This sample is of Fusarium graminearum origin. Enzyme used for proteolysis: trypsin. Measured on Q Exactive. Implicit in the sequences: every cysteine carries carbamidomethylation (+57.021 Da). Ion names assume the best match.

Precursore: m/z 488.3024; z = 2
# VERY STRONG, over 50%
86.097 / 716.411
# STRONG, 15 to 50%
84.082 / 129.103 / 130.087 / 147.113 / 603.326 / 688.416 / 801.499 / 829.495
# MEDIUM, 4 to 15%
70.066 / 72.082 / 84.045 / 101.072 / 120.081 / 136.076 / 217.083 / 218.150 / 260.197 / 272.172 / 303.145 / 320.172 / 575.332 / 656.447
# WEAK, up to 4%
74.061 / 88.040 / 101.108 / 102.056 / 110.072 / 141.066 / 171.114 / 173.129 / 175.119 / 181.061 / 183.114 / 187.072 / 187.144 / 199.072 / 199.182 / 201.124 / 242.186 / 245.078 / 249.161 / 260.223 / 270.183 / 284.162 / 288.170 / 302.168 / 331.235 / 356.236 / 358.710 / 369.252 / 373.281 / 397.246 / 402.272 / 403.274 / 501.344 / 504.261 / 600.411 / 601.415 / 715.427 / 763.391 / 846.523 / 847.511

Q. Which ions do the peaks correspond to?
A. y1 147.113, y2 260.197, y3 373.281, b2 320.172, b4 504.261, b5 603.326, b5++ 302.168, b6 716.411, b6++ 358.710, b7 829.495, y1-H2O 129.103, y1-NH3 130.087, y2-H2O 242.186, b2-NH3 303.145, a5 575.332, a6 688.416, a7 801.499, int(PSV) 284.162, int(PSVL) 397.246, Imm-P 70.066, Imm-V 72.082, Imm-K-NH3 84.082, Imm-L/I 86.097, Imm-K 101.108, Imm-Y 136.076

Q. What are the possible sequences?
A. YRPSVLLK, probability 0.98

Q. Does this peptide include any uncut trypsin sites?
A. There are none.

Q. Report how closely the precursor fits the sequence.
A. The m/z should be 488.3029 in theory, so the error is -1.1 ppm.

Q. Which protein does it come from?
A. 3-hydroxybutyryl-CoA dehydrogenase (FUG_LOCUS104036, A0A2H3FLK2, Gibberella zeae), residues 293 to 300.